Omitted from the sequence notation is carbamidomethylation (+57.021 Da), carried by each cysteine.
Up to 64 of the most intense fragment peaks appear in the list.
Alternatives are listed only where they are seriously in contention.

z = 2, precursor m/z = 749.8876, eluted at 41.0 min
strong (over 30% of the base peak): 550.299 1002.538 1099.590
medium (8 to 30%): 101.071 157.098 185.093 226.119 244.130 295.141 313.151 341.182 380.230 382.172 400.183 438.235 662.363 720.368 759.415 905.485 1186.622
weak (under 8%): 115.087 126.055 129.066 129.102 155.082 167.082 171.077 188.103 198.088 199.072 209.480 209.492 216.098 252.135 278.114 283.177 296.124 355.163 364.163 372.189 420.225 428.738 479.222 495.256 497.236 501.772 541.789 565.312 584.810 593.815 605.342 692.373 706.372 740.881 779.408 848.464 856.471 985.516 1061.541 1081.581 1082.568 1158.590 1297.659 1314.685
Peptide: SPQSPPGKPQGPPPQ
Reliability: 0.99
Also possible: nothing close
Modified residues: none
Molecular formula: C66H103N19O21
Monoisotopic mass: 1497.7576 Da
Precursor error: +2.0 ppm
Source protein: Basic salivary proline-rich protein 1 (PRB1, P04280)
Position in protein: 272-286
Species: Homo sapiens
Measured neutral mass: 1497.761 Da
Peaks accounted for:
| m/z | ion |
|---|---|
| 101.071 | Q immonium |
| 129.066 | y1-H2O |
| 155.082 | PG internal |
| 157.098 | a2 |
| 167.082 | b2-H2O |
| 185.093 | b2 |
| 188.103 | QS-CO internal |
| 198.088 | QS-H2O internal |
| 216.098 | QS internal |
| 226.119 | y2-H2O |
| 244.130 | y2 |
| 252.135 | PPG internal |
| 283.177 | PGK internal |
| 295.141 | b3-H2O |
| 296.124 | b3-NH3 |
| 313.151 | b3 |
| 341.182 | y3 |
| 372.189 | a4 |
| 380.230 | PPGK internal |
| 382.172 | b4-H2O |
| 400.183 | b4 |
| 420.225 | y4-H2O |
| 438.235 | y4 |
| 479.222 | b5-H2O |
| 495.256 | y5 |
| 497.236 | b5 |
| 501.772 | y10^2+ |
| 541.789 | y11-NH3^2+ |
| 550.299 | y11^2+ |
| 565.312 | PGKPQG internal |
| 584.810 | y12-H2O^2+ |
| 593.815 | y12^2+ |
| 605.342 | PPGKPQ internal |
| 706.372 | y14^2+ |
| 720.368 | y7 |
| 740.881 | prec-H2O^2+ |
| 779.408 | b8 |
| 848.464 | y8 |
| 905.485 | y9 |
| 985.516 | y10-NH3 |
| 1002.538 | y10 |
| 1061.541 | b11 |
| 1082.568 | y11-NH3 |
| 1099.590 | y11 |
| 1158.590 | b12 |
| 1186.622 | y12 |
| 1297.659 | y13-NH3 |
| 1314.685 | y13 |

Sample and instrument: In terms of species, the sample is from Homo sapiens. Fragmentation was done with HCD.